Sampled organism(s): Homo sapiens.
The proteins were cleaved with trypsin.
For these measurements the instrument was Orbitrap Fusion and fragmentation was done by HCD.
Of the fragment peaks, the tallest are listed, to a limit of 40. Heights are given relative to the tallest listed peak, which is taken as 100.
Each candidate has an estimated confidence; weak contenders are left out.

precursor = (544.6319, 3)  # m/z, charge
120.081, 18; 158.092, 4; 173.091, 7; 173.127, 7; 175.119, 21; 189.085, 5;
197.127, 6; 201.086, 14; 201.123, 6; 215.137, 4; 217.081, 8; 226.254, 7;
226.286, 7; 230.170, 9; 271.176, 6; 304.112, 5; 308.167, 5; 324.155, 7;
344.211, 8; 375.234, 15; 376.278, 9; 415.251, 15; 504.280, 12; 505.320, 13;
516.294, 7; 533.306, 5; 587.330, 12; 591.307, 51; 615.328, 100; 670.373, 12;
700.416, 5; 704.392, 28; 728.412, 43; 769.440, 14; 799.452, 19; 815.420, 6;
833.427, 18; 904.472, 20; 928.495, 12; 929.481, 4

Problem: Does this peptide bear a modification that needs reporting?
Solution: Yes (a TMT 6/10/11-plex tag on the N-terminus).

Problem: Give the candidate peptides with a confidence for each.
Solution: [+229.1629]-NAEALAELSESLR - 99%

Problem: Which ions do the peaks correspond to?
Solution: {"y1-NH3": 158.092, "internal-AE-CO": 173.091, "internal-LS-CO": 173.127, "y1": 175.119, "internal-SE-CO": 189.085, "internal-AE": 201.086, "internal-LS": 201.123, "internal-SE": 217.081, "tag ion": 230.170, "y2-NH3": 271.176, "internal-SES": 304.112, "b1": 344.211, "y3": 375.234, "b2": 415.251, "y4": 504.280, "a3": 516.294, "a4": 587.330, "y5": 591.307, "b4": 615.328, "a5": 700.416, "y6": 704.392, "b5": 728.412, "b6": 799.452, "y7-H2O": 815.420, "y7": 833.427, "y8": 904.472, "b7": 928.495}

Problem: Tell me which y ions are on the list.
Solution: y1, y3, y4, y5, y6, y7 and y8.

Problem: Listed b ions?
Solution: b1, b2, b4, b5, b6 and b7.

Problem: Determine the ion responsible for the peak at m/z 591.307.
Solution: That peak, m/z 591.307, is y5: the last 5 residues (SESLR), charge 1+.